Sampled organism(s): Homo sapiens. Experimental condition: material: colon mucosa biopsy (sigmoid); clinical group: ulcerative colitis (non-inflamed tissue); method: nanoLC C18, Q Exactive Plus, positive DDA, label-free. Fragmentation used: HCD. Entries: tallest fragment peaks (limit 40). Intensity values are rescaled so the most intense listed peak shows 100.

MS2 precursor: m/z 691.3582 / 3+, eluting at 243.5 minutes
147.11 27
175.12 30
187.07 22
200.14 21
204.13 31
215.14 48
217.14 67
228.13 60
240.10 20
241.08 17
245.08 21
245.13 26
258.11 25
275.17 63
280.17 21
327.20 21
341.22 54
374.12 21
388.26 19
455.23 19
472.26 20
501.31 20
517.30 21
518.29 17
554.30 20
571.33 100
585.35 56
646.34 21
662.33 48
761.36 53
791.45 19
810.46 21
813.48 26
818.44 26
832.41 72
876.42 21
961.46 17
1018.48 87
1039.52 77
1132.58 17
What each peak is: {"147.11": "y1", "187.07": "internal GE", "200.14": "internal LN-CO", "204.13": "y2", "217.14": "a2", "228.13": "internal LN", "240.10": "internal EQ-H2O", "245.08": "internal DE", "245.13": "b2", "258.11": "internal EQ", "275.17": "y3", "327.20": "internal NLV", "341.22": "internal LLN", "374.12": "internal DEE", "388.26": "y4", "455.23": "b4-NH3", "472.26": "b4", "517.30": "y5", "585.35": "b5", "646.34": "y6", "761.36": "y7", "832.41": "y8", "961.46": "y9", "1018.48": "y10"}
Proposed sequence: MLLNLVEQLGEADEELAGK
Probability: 99%
PTMs: none
Molecular formula: C89H150N22O32S
Calculated monoisotopic mass: 2071.0507 Da
Backbone bonds with an ion: 13 of 18
From protein: N-acylglucosamine 2-epimerase (RENBP, P51606)
Protein positions: 194-212
Species: Homo sapiens
Measured neutral mass: 2071.053 Da